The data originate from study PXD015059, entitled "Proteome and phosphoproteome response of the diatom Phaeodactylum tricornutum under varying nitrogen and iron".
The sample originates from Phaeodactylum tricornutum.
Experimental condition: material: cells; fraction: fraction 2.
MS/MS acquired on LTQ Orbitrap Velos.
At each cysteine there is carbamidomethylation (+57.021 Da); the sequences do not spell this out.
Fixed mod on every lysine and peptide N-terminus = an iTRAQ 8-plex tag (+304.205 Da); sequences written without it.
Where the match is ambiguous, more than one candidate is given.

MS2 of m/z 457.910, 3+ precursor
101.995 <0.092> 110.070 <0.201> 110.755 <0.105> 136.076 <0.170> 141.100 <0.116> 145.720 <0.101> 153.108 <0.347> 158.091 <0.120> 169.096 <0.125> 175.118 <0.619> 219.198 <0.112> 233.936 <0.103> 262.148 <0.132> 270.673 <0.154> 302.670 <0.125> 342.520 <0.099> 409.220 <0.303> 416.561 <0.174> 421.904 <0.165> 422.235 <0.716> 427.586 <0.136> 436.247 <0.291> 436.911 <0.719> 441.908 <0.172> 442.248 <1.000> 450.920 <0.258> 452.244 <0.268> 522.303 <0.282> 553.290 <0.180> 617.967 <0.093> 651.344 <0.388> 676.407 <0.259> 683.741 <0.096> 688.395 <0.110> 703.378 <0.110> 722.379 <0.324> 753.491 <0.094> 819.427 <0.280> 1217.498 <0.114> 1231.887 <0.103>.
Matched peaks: 175.12 (y1 +R), 262.15 (y2 +S), 409.22 (y3 +F), 522.30 (y4 +I), 651.34 (y5 +E), 722.38 (y6 +A), 819.43 (y7 +P), 452.24 (b1 +M(ox)), 553.29 (b2 +T), 158.09 (y1-NH3), 703.38 (b4-H2O)
Candidate: M(ox)TPAEIFSR
Match confidence: firm
Formula: C53[13C]7H98N15[15N]O18S; Intensity explained: 32%; Bonds covered: 8 of 8; Neutral mass: 1370.708 Da; Stretches of unproven order: none